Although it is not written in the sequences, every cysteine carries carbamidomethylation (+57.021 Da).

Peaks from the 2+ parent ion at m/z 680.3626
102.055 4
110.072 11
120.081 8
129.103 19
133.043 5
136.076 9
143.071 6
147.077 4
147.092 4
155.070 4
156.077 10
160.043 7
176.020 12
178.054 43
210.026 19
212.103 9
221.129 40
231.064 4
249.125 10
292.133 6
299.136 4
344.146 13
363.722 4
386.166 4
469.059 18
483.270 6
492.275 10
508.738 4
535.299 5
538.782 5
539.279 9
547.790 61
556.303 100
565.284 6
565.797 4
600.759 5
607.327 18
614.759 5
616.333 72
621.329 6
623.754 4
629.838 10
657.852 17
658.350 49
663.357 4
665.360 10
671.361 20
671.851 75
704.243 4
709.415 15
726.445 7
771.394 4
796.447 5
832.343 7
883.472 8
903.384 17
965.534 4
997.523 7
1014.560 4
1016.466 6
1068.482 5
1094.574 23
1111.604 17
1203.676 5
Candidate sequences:
1. TFPNSSPGLRRQ, 90%
Calculated mass: 1358.7055 Da
Error: +3.8 ppm
Share of listed intensity explained: 50%
Annotated peaks: 556.303 [y10²⁺]; 671.851 [parent-NH3²⁺]; 547.790 [y10-NH3²⁺]; 221.129 [a2]; 1094.574 [y10-NH3]; 671.361 [parent-H2O²⁺]; 607.327 [b11²⁺]; 1111.604 [y10]; 709.415 [y6-NH3]; 249.125 [b2]; 629.838 [y11²⁺]; 212.103 [int PN]; 883.472 [y8-NH3]; 120.081 [Imm-F]; 726.445 [y6]; 997.523 [y9-NH3]; 621.329 [y11-NH3²⁺]; 796.447 [y7-NH3]; 147.077 [y1]; 299.136 [int PNS]; 386.166 [int PNSS]; 1014.560 [y9]; 363.722 [y6²⁺]

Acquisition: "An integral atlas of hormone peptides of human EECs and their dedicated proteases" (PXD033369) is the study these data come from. Organism: Homo sapiens. Sample conditions: genotype: wild type. Digestion: none; peptides measured without protease treatment. Acquired on Orbitrap Exploris 480.